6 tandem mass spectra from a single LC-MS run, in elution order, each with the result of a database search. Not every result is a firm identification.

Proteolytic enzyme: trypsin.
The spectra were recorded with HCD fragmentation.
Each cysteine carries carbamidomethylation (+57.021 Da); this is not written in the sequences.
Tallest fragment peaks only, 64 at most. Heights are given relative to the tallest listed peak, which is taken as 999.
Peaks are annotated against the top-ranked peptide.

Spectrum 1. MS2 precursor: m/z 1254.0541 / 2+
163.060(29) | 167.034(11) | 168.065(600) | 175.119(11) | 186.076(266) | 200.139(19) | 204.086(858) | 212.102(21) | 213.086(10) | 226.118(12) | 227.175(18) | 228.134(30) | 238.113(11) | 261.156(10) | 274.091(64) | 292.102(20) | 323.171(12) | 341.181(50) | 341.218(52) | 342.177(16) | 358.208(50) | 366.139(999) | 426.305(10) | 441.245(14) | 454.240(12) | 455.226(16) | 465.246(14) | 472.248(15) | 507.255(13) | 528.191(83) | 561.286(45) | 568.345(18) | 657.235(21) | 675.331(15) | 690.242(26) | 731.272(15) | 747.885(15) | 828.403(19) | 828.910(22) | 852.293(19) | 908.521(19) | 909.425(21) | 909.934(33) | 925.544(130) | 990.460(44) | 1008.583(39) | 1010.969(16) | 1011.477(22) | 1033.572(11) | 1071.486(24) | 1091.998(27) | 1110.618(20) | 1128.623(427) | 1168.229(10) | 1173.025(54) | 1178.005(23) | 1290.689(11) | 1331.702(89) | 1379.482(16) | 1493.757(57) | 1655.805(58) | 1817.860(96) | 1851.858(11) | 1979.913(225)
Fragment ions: 261.156 y(2), 358.208 y(3), 472.248 y(4), 227.175 b(2), 341.218 b(3), 568.345 b(5), 341.181 y(3)-NH3, 454.240 y(4)-H2O, 455.226 y(4)-NH3, 168.065 ox HexNAc-2H2O, 186.076 ox HexNAc-H2O, 204.086 ox HexNAc, 366.139 ox HexHexNAc, 528.191 ox Hex2HexNAc, 828.403 Y4²⁺, 909.425 Y5²⁺, 925.544 Y0, 1128.623 Y1, 1331.702 Y2, 1493.757 Y3, 1655.805 Y4, 1817.860 Y5, 200.139 int LN-CO, 212.102 int NP, 228.134 int LN, 342.177 int NIN, 828.910 Y4²⁺ iso1, 909.934 Y5²⁺ iso1
Sequence: LLNINPNK with an N-glycan of about 1582 Da, composition not settled
Confidence: 0.90
Measured neutral mass: 2506.094 Da

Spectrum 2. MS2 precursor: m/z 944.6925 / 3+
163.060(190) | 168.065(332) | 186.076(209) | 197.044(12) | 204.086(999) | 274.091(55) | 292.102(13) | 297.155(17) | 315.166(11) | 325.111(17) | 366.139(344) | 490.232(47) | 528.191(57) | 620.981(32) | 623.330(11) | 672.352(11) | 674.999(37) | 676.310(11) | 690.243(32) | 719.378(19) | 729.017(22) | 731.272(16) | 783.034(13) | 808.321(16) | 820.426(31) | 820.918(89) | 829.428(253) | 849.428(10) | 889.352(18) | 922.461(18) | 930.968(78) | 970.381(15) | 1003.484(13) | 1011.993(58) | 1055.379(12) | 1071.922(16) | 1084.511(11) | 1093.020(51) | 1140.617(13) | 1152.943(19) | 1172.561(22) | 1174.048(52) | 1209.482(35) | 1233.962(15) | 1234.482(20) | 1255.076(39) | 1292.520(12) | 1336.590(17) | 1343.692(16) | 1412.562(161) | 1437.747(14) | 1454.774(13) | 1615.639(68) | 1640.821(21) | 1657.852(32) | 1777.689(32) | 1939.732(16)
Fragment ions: 490.232 y(4), 676.310 y(5), 168.065 ox HexNAc-2H2O, 186.076 ox HexNAc-H2O, 204.086 ox HexNAc, 366.139 ox HexHexNAc, 528.191 ox Hex2HexNAc, 808.321 Y2²⁺, 889.352 Y3²⁺, 970.381 Y4²⁺, 1209.482 Y0, 1412.562 Y1, 1615.639 Y2, 1777.689 Y3, 1939.732 Y4
Sequence: VNCCWPMDK with an N-glycan of about 1623 Da, composition not settled
Confidence: 0.90
Measured neutral mass: 2831.056 Da

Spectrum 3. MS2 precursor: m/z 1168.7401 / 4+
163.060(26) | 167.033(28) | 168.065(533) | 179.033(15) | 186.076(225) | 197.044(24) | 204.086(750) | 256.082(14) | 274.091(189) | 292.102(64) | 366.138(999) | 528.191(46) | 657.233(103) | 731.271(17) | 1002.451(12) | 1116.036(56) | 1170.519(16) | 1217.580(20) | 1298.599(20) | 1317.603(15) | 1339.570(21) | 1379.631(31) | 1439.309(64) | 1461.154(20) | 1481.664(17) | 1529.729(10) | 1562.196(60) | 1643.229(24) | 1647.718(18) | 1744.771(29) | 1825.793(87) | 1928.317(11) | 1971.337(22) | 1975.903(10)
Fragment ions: no assignments
Sequence: none found
Measured neutral mass: 4670.931 Da

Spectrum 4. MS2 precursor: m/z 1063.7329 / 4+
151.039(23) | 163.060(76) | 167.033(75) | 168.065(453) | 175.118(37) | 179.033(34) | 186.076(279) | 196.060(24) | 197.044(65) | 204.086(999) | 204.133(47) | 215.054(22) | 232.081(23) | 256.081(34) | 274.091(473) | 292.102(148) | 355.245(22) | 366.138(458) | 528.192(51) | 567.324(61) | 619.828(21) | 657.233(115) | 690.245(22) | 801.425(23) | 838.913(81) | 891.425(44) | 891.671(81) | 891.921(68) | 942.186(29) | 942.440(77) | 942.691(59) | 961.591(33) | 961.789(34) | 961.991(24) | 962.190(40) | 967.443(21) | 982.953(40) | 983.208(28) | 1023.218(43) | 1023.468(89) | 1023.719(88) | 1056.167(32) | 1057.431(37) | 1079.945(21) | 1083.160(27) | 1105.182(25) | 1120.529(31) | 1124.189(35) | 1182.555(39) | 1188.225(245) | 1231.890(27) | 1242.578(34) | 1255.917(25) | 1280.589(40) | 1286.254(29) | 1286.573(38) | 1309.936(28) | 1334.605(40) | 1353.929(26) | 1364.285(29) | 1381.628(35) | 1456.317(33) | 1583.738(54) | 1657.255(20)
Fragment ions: 204.133 y(2), 801.425 y(7), 355.245 b(3), 567.324 b(5), 619.828 b(11)²⁺, 838.913 b(15)²⁺, 942.440 b(24)³⁺, 1280.589 y(22)-NH3²⁺, 168.065 ox HexNAc-2H2O, 186.076 ox HexNAc-H2O, 204.086 ox HexNAc, 366.138 ox HexHexNAc, 528.192 ox Hex2HexNAc, 891.425 Y1⁴⁺, 942.186 Y2⁴⁺, 1023.218 Y4⁴⁺, 1120.529 Y0³⁺, 1188.225 Y1³⁺, 1255.917 Y2³⁺, 1309.936 Y3³⁺, 891.671 Y1⁴⁺ iso1, 891.921 Y1⁴⁺ iso2, 1023.468 Y4⁴⁺ iso1, 1023.719 Y4⁴⁺ iso2
Sequence: VVRPDSELGERPPEDNQSFQYDHEAFLGK carrying about 892 Da of N-glycan of unsettled composition
Confidence: 0.90
Measured neutral mass: 4250.902 Da

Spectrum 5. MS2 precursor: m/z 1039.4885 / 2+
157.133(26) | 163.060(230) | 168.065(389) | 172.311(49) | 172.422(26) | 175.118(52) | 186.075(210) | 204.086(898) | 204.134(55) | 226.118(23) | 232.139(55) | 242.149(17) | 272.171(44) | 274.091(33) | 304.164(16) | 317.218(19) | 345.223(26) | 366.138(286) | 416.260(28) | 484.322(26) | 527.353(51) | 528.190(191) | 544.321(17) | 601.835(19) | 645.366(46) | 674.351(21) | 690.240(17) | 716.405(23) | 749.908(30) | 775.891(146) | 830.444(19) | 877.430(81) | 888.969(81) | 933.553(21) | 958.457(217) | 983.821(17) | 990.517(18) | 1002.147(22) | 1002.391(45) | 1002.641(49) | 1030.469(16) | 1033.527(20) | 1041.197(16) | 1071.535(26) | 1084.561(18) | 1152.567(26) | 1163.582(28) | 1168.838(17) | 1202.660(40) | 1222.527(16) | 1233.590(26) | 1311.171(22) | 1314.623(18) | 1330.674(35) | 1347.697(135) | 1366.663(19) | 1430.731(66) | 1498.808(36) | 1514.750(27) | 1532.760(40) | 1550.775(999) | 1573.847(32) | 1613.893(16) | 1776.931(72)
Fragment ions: 175.118 y(1), 232.139 y(2), 345.223 y(3), 416.260 y(4), 544.321 y(5), 645.366 y(6), 716.405 y(7), 830.444 y(8), 1163.582 y(11), 242.149 b(3), 157.133 a(2), 168.065 ox HexNAc-2H2O, 186.075 ox HexNAc-H2O, 204.086 ox HexNAc, 366.138 ox HexHexNAc, 528.190 ox Hex2HexNAc, 674.351 Y0²⁺, 775.891 Y1²⁺, 877.430 Y2²⁺, 958.457 Y3²⁺, 1347.697 Y0, 1550.775 Y1
Sequence: ALGFENATQALGR, glycosylated (about 730 Da of glycan, composition uncertain)
Confidence: 0.90
Measured neutral mass: 2076.962 Da

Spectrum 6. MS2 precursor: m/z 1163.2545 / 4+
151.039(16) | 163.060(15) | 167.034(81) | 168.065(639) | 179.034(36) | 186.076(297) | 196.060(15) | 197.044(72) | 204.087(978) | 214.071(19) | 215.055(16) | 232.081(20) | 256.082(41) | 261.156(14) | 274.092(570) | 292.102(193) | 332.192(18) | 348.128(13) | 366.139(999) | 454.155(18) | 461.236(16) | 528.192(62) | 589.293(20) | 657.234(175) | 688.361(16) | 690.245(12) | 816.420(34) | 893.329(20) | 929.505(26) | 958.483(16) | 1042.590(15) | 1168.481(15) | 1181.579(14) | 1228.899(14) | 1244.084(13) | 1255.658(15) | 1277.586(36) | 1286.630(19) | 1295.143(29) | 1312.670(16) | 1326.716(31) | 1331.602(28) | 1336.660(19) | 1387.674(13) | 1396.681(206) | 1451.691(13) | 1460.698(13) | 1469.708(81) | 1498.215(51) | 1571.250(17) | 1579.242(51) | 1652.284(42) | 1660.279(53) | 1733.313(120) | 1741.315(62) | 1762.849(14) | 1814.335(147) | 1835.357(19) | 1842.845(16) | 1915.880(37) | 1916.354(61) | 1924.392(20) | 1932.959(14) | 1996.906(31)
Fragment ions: 261.156 y(2), 332.192 y(3), 461.236 y(4), 589.293 y(5), 688.361 y(6), 816.420 y(7), 929.505 y(8), 1042.590 y(9), 1326.716 y(11), 1932.959 y(16), 1181.579 y(20)²⁺, 168.065 ox HexNAc-2H2O, 186.076 ox HexNAc-H2O, 204.087 ox HexNAc, 274.092 ox NeuAc-H2O, 292.102 ox NeuAc, 366.139 ox HexHexNAc, 528.192 ox Hex2HexNAc, 657.234 ox HexHexNAcNeuAc, 1295.143 Y0²⁺, 1396.681 Y1²⁺, 1469.708 Y1+Fuc²⁺, 1498.215 Y2²⁺, 1571.250 Y2+Fuc²⁺, 1579.242 Y3²⁺, 1660.279 Y4²⁺
Sequence: LN[+2059.7349]WTAADQAYEHFIIQVQEANK at M+1
Confidence: 0.90
Measured neutral mass: 4648.989 Da (M+1 peak) | Residues the ladder does not order: L1-N2, W3-A6, D7-E11, H12-F13, N21-K22